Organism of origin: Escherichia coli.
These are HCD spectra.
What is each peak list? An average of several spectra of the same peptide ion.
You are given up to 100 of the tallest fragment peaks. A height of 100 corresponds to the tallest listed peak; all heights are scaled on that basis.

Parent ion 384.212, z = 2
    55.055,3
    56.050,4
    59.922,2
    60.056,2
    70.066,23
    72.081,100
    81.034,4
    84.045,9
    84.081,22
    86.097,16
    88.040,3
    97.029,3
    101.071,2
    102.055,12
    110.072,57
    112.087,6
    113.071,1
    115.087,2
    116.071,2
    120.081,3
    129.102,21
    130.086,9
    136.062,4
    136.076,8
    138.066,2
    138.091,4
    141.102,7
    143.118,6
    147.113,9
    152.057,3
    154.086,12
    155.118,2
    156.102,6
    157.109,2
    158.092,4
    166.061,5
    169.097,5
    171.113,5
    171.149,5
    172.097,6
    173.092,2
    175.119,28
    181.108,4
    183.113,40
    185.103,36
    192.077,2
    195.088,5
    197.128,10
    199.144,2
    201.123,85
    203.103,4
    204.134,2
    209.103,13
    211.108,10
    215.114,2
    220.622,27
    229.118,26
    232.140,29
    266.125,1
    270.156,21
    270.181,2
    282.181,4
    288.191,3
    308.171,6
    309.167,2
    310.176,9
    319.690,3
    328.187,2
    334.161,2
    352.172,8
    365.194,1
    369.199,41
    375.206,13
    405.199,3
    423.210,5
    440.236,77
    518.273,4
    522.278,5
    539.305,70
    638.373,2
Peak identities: y(1) +R at 175.119 | y(2) +G at 232.140 | y(3) +H at 369.199 | y(4) +A at 440.236 | y(4)²⁺ at 220.622 | y(5) +V at 539.305 | y(5)²⁺ at 270.156 | y(6) +V at 638.373 | y(6)²⁺ at 319.690 | b(2) +EV at 229.118 | b(3) +V at 328.187 | y(1)-H2O at 157.109 | y(1)-NH3 at 158.092 | y(2)-NH3 at 215.114 | y(3)-NH3 at 352.172 | y(4)-NH3 at 423.210 | y(5)-NH3 at 522.278 | b(2)-H2O at 211.108 | b(3)-H2O at 310.176 | b(5)-H2O at 518.273 | a(1) at 102.055 | a(2) at 201.123 | precursor-H2O²⁺ at 375.206 | internal VA-CO at 143.118 | internal VA at 171.113 | internal VV-CO at 171.149 | internal AH-CO at 181.108 | internal HG at 195.088 | internal VV at 199.144 | internal AH at 209.103 | internal AHG at 266.125 | internal VVA at 270.181 | internal VAH at 308.171 | internal VAHG at 365.194 | immonium V at 72.081 | immonium E-H2O at 84.045 | immonium H at 110.072 | immonium R-NH3 at 112.087
Shortlist:
#1 EVVAHGR - confident, 99%
Molecular formula: C32H54N12O10
Calculated mass: 766.4086 Da
Explained intensity: 70%
Bond coverage: 6 of 6
Protein: Large ribosomal subunit protein bL21 (rplU, P0AG48)
Position in protein: 62-68
Taxon: Escherichia coli
Order not shown by the fragments: none